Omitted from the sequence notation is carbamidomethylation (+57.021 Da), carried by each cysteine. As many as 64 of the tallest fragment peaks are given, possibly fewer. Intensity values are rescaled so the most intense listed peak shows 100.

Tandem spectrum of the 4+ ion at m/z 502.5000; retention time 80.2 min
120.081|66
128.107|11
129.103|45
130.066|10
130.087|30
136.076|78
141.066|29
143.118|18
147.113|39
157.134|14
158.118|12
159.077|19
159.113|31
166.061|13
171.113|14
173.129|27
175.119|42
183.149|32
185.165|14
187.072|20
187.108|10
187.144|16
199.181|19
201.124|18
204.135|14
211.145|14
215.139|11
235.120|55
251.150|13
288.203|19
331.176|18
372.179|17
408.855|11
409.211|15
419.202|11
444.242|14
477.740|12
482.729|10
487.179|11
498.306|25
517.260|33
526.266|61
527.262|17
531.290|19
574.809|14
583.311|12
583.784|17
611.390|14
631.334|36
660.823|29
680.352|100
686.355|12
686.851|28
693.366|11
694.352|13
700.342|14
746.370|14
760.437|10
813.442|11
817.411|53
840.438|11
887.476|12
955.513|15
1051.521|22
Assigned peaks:
ion	m/z
y(1) +R	175.119
y(5)	680.352
y(6) +H	817.411
y(6) 2+	409.211
y(7) 2+ +H	477.740
y(8) +P	1051.521
y(8) 2+	526.266
y(10) 2+ +PL	631.334
b(2) +AD	187.072
y(3)-NH3	419.202
y(11)-NH3 2+	686.851
b(6)-H2O	487.179
a(2)	159.077
internal-PHH	372.179
imm. F	120.081
Proposed peptide: ADSGSSLQPLPHHPFNFR (prob. 90%)
Molecular formula: C90H131N27O26 | Precursor error: -2.5 ppm | Species: Homo sapiens | Observed mass: 2005.971 Da | Stretches of unproven order: A1-D2, S3-Q8, P9-L10, P14-F17

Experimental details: The sample analysed here came from Homo sapiens. Recorded for this sample: run type: fraction series; strain: HEK293; material: cells; dose: 250 µg peptide; fraction: 06. Digestion of the proteins employed trypsin. Fragmented by HCD.